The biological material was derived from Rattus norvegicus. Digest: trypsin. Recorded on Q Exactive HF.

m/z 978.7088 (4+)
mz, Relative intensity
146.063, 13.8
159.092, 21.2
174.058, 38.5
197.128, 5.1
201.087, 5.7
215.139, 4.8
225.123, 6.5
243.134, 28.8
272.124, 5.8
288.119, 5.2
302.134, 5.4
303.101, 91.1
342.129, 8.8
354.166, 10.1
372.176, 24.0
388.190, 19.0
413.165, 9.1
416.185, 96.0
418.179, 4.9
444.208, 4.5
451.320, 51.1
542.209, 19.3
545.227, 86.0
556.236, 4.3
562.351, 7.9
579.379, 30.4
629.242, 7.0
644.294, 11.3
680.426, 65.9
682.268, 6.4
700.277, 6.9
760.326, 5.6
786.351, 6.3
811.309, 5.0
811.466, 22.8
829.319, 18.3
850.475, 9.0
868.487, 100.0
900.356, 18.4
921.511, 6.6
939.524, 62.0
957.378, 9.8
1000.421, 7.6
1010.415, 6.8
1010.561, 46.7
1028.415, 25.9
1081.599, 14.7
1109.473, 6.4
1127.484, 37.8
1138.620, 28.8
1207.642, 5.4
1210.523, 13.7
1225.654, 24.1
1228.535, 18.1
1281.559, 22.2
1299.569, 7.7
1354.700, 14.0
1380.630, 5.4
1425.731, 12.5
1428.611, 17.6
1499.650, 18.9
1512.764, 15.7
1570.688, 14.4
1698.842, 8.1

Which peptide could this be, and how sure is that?
[Acetyl]-MELEVPDEAESAEAGAVTAEAAWSAESGAAAGMTQK[TMTpro]
Certainty: near certain
Also possible: none

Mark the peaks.
451.320 -> y1, 579.379 -> y2, 680.426 -> y3, 811.466 -> y4, 868.487 -> y5, 939.524 -> y6, 1010.561 -> y7, 1081.599 -> y8, 1138.620 -> y9, 1225.654 -> y10, 1354.700 -> y11, 1425.731 -> y12, 1512.764 -> y13, 1698.842 -> y14, 174.058 -> b1, 303.101 -> b2, 416.185 -> b3, 545.227 -> b4, 644.294 -> b5, 562.351 -> y2-NH3, 850.475 -> y5-H2O, 921.511 -> y6-H2O, 1207.642 -> y10-H2O, 146.063 -> a1, 388.190 -> a3, 197.128 -> int VP, 201.087 -> int EA, 215.139 -> int EL-CO, 225.123 -> int EL-H2O, 243.134 -> int EL, 272.124 -> int AEA, 288.119 -> int AES, 302.134 -> int TAE, 342.129 -> int PDE, 354.166 -> int ELE-H2O, 372.176 -> int ELE, 413.165 -> int PDEA, 542.209 -> int PDEAE, 629.242 -> int PDEAES, 159.092 -> imm. W

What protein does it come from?
Phosphatidylinositol 4-phosphate 5-kinase type-1 gamma (Pip5k1c, Q5I6B8), residues 1 to 36.

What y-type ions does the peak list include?
y1, y2, y3, y4, y5, y6, y7, y8, y9, y10, y11, y12, y13 and y14.

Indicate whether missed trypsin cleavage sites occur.
There are none.